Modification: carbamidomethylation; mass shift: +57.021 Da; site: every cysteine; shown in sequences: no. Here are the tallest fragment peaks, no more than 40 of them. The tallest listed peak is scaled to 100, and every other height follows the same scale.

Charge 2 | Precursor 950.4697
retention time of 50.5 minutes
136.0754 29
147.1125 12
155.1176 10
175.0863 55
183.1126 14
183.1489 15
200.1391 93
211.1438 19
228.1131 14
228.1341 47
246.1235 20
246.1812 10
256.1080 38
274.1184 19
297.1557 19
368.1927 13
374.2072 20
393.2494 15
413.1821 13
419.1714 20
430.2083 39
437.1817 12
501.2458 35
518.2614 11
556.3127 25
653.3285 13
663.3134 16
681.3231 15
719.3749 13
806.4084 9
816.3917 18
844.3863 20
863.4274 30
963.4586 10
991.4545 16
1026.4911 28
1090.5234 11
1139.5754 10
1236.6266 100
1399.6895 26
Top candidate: NLW(ox)AYPLYGSYYFVK
Confidence: 90%
Also possible: none in contention
Modified residues: oxidation on W3 | Precursor mass error: +0.3 ppm | Intensity explained: 70% | Precursor neutral mass: 1898.925 Da
Peak labels: imm Y = 136.0754 | y1 = 147.1125 | internal PL-CO = 183.1489 | a2 = 200.1391 | internal PL = 211.1438 | b2 = 228.1341 | internal W(ox)A-CO = 246.1235 | y2 = 246.1812 | internal W(ox)A = 274.1184 | internal YPL = 374.2072 | y3 = 393.2494 | b3-NH3 = 413.1821 | b3 = 430.2083 | internal W(ox)AY = 437.1817 | b4 = 501.2458 | internal PLYGS = 518.2614 | y4 = 556.3127 | internal PLYGSY = 681.3231 | y5 = 719.3749 | y6 = 806.4084 | y7 = 863.4274 | y8 = 1026.4911 | y9 = 1139.5754 | y10 = 1236.6266 | y11 = 1399.6895

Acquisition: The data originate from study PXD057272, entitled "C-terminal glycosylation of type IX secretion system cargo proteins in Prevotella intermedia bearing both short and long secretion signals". In terms of species, the sample is from Prevotella intermedia ATCC 25611 = DSM 20706. Conditions of this sample: strain: ATCC 25611; medium: brain-heart infusion and tryptic soy broth with hemin, vitamin K and cysteine; time: 24 h growth. The protein sample was treated with trypsin for digestion. The instrument used was Orbitrap Fusion Lumos.